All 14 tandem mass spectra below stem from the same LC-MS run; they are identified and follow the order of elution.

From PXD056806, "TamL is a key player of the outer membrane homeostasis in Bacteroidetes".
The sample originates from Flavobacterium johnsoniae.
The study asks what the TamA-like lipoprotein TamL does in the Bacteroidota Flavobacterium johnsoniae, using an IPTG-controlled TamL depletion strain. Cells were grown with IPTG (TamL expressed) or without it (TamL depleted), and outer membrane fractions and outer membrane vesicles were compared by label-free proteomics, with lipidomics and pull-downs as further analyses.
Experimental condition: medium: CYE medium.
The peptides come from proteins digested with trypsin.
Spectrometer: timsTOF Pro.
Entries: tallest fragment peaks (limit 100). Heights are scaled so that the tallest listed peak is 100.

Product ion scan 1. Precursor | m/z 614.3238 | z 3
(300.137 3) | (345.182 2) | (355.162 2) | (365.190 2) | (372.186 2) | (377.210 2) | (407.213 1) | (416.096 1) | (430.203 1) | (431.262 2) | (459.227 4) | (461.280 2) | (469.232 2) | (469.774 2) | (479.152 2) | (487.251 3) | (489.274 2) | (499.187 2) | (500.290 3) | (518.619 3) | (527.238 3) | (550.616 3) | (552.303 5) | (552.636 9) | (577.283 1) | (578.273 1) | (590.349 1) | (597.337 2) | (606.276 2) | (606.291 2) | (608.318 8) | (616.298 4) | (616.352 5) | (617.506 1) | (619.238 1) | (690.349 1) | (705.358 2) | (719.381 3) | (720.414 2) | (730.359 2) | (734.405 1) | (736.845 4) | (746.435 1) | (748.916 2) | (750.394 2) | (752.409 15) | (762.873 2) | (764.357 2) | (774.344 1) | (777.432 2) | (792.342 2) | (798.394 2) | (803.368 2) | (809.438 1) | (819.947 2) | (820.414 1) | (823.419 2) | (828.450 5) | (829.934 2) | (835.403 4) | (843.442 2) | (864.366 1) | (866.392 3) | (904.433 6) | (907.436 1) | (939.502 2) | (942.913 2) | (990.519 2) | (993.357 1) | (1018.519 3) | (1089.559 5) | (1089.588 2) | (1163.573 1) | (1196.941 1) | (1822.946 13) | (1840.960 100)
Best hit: YRFREALGELM[Oxidation]NVAR
Posterior probability: 0.90
Precursor error: +4.4 ppm
Peak identities:
606.29: y5
608.32: parent-H2O^3+
719.38: y6
798.39: b13^2+
823.42: b6
1018.52: y9
1089.56: y10

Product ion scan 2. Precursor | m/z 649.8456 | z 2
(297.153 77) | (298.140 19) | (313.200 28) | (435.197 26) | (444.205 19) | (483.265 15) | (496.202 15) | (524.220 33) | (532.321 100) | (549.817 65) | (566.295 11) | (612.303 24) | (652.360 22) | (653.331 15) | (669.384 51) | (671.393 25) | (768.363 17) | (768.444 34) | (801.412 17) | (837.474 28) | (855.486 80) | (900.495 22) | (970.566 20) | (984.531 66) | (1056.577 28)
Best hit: NSIESVHPFLR
Posterior probability: 0.99
Precursor error: -1.0 ppm
Peak identities:
297.15: b3-H2O
298.14: b3-NH3
444.21: b4
532.32: y4
612.30: b6-H2O
652.36: y5-NH3
669.38: y5
768.44: y6
837.47: y7-H2O
855.49: y7
984.53: y8

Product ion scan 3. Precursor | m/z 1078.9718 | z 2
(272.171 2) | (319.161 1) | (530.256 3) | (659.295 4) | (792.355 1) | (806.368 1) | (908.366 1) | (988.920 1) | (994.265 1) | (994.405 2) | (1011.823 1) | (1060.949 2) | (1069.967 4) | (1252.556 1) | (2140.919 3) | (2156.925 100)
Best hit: IYGSQENDSEIDFEEEPR
Posterior probability: 0.90
Precursor error: +5.0 ppm
Peak identities:
272.17: y2
530.26: y4
659.30: y5
792.36: b7
806.37: y6
994.41: b9
1069.97: parent-H2O^2+
2156.93: parent

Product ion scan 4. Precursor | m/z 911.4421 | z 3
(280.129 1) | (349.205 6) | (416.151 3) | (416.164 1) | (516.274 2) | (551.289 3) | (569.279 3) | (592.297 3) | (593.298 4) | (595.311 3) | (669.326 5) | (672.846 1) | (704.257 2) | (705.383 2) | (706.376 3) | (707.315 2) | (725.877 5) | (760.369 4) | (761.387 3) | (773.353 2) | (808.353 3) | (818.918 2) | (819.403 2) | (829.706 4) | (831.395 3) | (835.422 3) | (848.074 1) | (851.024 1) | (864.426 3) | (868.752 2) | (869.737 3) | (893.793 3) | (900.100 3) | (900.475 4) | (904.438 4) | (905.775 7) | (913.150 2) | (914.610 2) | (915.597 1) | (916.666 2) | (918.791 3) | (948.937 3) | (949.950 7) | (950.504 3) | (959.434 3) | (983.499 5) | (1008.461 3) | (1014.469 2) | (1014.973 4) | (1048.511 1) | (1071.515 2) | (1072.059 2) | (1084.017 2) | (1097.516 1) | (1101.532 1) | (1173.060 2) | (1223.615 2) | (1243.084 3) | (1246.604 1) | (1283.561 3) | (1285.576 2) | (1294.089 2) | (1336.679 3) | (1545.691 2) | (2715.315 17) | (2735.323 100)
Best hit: KNYYHKPVASFNWDYNINETTK
Posterior probability: 0.90
Precursor error: +0.5 ppm
Peak identities:
349.21: y3
551.29: b9^2+
569.28: b4
592.30: y5
705.38: y6
905.78: parent-NH3^3+
948.94: b15-NH3^2+
949.95: y16^2+
1014.47: b16^2+
1014.97: b16^2+ isotope
1097.52: y9
1243.08: b20^2+
1294.09: y21-NH3^2+

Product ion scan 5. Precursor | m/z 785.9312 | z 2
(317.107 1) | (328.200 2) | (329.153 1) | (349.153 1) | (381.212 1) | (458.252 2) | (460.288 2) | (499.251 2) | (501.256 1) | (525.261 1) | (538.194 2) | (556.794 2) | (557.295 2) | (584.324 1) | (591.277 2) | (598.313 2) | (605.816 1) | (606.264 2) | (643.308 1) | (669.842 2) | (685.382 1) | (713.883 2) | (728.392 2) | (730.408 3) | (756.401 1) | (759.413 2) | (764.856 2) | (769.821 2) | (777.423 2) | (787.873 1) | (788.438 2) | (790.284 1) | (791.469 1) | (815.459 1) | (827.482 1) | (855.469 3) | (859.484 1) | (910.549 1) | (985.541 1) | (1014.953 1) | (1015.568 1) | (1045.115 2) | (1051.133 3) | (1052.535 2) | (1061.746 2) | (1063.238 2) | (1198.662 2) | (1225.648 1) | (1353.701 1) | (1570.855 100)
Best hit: GRDVQSIVQELQAK
Posterior probability: 0.90
Precursor error: +0.2 ppm
Peak identities:
329.15: b3
556.79: b10^2+
643.31: b6
756.40: b7
777.42: parent-NH3^2+
815.46: y7
855.47: b8
910.55: y8-H2O
1015.57: y9
1225.65: b11
1353.70: b12
1570.86: parent

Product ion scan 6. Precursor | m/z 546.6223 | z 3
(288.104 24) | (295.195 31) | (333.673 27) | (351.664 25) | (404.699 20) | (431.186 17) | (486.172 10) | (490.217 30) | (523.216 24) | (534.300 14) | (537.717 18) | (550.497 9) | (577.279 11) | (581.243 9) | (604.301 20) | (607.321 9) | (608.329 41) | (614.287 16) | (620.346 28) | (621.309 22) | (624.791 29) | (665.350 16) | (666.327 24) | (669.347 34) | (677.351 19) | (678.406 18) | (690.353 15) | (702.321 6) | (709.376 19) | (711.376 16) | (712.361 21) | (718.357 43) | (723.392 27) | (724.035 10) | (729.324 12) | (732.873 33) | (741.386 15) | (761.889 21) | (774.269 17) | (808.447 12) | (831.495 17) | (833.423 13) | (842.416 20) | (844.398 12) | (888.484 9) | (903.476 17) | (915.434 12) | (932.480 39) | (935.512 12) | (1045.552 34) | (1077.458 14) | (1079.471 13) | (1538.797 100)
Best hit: VGEGIHLTLNENSVR
Posterior probability: 0.90
Precursor error: -5.0 ppm
Peak identities:
604.30: y5
718.36: y6
732.87: y13-NH3^2+
741.39: y13^2+
932.48: y8
1045.55: y9
1538.80: y14

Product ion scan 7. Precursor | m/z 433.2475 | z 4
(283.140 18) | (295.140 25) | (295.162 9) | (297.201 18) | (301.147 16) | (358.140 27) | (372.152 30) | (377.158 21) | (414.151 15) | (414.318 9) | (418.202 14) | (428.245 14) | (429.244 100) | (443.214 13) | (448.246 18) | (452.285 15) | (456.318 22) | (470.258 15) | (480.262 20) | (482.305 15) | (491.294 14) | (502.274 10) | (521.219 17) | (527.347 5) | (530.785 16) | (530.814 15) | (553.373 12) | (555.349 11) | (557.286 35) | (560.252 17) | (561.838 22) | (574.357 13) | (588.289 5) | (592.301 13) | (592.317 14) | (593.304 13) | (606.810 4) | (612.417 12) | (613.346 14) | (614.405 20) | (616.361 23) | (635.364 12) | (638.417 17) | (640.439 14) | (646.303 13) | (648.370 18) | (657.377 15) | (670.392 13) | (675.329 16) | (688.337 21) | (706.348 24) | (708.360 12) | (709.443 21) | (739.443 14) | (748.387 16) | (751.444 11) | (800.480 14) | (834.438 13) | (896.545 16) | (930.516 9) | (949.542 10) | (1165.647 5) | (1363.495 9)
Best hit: LDAIKEILKNYPNAK
Posterior probability: 0.90
Precursor error: -9.5 ppm
Peak identities:
429.24: y4
530.81: y9^2+
592.30: y5
706.35: y6
751.44: y13^2+
834.44: y7
896.55: b8
930.52: y8-NH3

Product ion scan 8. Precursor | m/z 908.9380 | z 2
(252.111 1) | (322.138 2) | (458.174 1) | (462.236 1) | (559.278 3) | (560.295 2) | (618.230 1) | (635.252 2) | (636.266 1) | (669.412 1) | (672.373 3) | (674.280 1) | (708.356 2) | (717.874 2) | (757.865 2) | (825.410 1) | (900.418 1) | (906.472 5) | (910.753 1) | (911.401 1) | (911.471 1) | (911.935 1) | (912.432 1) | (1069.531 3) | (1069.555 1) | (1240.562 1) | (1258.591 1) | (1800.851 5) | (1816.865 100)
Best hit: [Gln->pyro-Glu]-QGTNHNLYFSLPAESR
Posterior probability: 0.90
Precursor error: +4.1 ppm
Peak identities:
462.24: y4
559.28: y5
618.23: b6-NH3
635.25: b6
672.37: y6
708.36: y12-H2O^2+
900.42: parent-NH3^2+
906.47: y8
911.40: b8
1069.53: y9
1240.56: b11-H2O
1258.59: b11
1816.87: parent

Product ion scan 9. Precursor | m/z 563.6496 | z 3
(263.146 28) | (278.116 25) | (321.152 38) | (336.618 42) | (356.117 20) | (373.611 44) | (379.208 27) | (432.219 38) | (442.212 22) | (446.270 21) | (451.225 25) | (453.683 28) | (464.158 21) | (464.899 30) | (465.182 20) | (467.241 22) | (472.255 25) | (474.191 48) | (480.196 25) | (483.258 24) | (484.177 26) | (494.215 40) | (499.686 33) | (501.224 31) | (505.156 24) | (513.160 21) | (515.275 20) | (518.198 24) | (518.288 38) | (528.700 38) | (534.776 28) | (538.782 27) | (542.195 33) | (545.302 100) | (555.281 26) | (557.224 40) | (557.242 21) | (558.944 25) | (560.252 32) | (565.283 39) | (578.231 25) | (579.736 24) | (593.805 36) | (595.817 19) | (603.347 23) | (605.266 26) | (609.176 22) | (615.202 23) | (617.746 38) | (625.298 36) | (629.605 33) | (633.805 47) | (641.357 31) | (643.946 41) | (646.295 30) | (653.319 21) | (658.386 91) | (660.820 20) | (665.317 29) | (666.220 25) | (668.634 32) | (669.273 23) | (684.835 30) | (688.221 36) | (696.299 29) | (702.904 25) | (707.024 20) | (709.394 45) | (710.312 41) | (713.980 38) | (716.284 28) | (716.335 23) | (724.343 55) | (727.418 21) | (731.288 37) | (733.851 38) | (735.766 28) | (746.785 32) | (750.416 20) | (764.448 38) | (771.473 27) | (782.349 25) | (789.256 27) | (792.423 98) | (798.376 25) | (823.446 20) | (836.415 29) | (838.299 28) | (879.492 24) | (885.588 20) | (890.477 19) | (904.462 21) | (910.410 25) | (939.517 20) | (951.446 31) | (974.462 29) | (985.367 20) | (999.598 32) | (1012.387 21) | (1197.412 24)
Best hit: YNINGKDIIILAEGR
Posterior probability: 0.90
Precursor error: +0.7 ppm
Peak identities:
278.12: b2
432.22: y4
451.23: b8-NH3^2+
545.30: y5
641.36: y6-NH3
658.39: y6
771.47: y7
999.60: y9

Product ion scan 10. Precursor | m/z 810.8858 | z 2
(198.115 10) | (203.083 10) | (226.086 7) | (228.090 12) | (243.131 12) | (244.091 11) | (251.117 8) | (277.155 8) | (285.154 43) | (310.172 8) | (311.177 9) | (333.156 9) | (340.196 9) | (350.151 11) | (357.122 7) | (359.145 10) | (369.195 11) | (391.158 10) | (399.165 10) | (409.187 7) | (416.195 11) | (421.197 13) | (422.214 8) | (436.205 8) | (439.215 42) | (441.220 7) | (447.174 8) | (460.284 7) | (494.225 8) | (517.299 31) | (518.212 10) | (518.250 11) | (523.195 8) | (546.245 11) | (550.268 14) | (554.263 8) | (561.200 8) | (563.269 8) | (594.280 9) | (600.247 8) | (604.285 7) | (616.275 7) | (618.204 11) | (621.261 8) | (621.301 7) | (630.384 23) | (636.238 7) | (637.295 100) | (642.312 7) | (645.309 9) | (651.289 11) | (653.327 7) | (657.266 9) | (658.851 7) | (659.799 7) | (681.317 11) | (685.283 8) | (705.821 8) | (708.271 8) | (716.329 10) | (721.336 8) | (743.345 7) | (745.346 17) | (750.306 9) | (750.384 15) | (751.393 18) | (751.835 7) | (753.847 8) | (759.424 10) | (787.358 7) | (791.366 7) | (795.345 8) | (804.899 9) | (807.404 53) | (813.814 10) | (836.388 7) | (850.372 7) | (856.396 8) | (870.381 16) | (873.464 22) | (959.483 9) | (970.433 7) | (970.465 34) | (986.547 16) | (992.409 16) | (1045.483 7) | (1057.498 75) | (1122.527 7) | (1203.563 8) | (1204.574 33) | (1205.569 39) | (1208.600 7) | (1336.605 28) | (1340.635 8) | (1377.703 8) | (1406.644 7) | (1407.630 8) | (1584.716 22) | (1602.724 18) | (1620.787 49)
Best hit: NEFDELNEIGKAEL
Posterior probability: 0.90
Precursor error: -6.7 ppm
Peak identities:
226.09: b2-H2O
243.13: y2-H2O
244.09: b2
391.16: b3
460.28: y4
517.30: y5
618.20: b5-NH3
630.38: y6
645.31: b11^2+
745.35: b13^2+
759.42: y7
873.46: y8
986.55: y9
1377.70: y12
1620.79: parent

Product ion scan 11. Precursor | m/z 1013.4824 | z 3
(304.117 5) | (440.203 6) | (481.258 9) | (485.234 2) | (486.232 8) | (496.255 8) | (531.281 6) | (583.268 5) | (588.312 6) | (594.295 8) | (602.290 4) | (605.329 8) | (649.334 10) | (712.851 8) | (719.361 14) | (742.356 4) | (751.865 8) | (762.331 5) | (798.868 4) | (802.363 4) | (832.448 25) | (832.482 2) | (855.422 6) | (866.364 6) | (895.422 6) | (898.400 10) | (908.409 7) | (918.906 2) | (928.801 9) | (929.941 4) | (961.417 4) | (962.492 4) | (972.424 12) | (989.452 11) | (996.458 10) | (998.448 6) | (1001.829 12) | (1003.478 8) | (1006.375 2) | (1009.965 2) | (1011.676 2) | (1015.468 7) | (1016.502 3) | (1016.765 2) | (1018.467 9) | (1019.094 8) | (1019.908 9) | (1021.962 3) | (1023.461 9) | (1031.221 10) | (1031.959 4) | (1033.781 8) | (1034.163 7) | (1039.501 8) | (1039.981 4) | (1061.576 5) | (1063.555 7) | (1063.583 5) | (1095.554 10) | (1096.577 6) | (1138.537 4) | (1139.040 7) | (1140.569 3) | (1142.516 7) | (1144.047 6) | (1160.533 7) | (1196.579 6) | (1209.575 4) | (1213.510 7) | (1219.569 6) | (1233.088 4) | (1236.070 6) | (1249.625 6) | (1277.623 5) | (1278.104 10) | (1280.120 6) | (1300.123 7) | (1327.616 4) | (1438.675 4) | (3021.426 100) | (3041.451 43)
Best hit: QQDIYNSFFKDLDESFTQLNASGGSVK
Posterior probability: 0.90
Precursor error: -1.7 ppm
Peak identities:
485.23: b4
531.28: y11^2+
605.33: y7
712.85: y14^2+
719.36: y8
762.33: b6
798.87: b13-H2O^2+
832.45: y9
989.45: b16^2+
996.46: b8
1039.98: b17^2+
1061.58: y11
1095.55: y20^2+
1139.04: y21^2+
1160.53: b19^2+
1277.62: y23^2+

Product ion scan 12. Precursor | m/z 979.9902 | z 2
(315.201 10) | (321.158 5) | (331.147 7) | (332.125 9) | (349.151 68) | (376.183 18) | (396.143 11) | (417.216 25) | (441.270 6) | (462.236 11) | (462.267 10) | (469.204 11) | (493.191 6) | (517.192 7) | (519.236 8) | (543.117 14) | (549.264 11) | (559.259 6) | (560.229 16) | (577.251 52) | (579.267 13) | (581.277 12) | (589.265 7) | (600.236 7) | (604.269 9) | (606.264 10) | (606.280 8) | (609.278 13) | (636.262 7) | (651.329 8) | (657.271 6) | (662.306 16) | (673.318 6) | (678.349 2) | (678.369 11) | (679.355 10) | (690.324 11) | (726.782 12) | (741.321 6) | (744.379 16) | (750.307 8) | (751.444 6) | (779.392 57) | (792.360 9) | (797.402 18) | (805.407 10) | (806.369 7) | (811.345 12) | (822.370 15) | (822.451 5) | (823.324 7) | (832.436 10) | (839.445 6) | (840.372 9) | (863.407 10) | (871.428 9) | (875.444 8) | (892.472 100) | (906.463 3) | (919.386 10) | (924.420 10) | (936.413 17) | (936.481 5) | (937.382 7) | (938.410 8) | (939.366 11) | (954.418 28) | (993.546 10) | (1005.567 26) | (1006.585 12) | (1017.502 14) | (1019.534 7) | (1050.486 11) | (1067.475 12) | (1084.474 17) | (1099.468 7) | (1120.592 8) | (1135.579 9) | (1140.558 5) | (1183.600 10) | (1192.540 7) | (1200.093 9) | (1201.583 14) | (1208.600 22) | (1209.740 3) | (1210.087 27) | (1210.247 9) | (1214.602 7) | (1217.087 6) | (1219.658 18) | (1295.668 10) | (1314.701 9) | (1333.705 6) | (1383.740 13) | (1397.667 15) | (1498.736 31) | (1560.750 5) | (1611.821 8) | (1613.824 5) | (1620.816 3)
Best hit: NSFIDYDVLLTSEFAPK
Posterior probability: 0.99
Precursor error: -0.7 ppm
Peak identities:
315.20: y3
321.16: a3
332.13: b3-NH3
349.15: b3
376.18: internal-FID
441.27: internal-DVLL
462.24: b4
462.27: y4
493.19: internal-DYDV
549.26: a5
559.26: b5-H2O
560.23: b5-NH3
577.25: b5
678.35: y6
779.39: y7
797.40: y14-NH3^2+
875.44: y8-NH3
892.47: y8
936.41: b8-H2O
937.38: b8-NH3
954.42: b8
1005.57: y9
1050.49: b9-NH3
1219.66: y11

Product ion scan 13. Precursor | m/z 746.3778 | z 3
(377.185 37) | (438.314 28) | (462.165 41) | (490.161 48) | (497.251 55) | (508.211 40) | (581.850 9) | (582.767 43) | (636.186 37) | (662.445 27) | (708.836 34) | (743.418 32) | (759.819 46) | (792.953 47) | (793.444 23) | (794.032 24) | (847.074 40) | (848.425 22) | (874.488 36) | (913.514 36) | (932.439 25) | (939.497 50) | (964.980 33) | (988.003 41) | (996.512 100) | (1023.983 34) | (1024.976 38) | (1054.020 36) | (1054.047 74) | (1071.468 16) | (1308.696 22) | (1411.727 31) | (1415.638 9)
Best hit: MNDEYVSIEHLILAIFDSK
Posterior probability: 0.90
Precursor error: +1.3 ppm
Peak identities:
462.17: a4
490.16: b4
743.42: y13^2+
792.95: y14^2+
793.44: y7
874.49: y15^2+
988.00: y17-NH3^2+
996.51: y17^2+

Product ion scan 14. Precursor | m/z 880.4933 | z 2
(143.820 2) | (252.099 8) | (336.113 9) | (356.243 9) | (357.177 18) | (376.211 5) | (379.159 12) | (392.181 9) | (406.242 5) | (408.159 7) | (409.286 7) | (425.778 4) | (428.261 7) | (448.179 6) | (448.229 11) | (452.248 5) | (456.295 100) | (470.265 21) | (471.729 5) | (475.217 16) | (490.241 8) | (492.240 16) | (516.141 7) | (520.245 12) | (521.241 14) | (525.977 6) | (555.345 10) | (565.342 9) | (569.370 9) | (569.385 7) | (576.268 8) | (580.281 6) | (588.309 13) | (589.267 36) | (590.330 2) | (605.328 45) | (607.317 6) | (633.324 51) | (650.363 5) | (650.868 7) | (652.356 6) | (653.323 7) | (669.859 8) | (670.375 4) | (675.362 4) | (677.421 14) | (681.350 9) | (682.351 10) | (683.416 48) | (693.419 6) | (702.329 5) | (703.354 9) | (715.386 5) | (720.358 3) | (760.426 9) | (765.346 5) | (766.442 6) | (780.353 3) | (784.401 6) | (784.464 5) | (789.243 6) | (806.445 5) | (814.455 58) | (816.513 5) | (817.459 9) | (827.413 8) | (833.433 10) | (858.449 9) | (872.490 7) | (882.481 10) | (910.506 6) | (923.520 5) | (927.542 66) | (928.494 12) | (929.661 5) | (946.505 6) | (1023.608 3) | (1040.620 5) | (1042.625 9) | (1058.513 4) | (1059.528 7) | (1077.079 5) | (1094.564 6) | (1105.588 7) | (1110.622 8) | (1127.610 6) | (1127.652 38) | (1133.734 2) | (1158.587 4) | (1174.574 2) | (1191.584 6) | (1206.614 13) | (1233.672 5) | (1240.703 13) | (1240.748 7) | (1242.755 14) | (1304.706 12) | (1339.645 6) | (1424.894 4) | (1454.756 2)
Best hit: YDGALLSILMNIPALR
Posterior probability: 0.99
Precursor error: +1.0 ppm
Peak identities:
336.11: b3
357.18: internal-DGAL
456.30: y4
520.25: b5
569.37: y5
605.33: a6
633.32: b6
677.42: y12^2+
683.42: y6
720.36: b7
814.46: y7
833.43: b8
910.51: y8-NH3
927.54: y8
1023.61: y9-NH3
1040.62: y9
1110.62: y10-NH3
1127.65: y10
1174.57: b11-NH3
1240.75: y11
1304.71: b12
1424.89: y13
1454.76: b14-H2O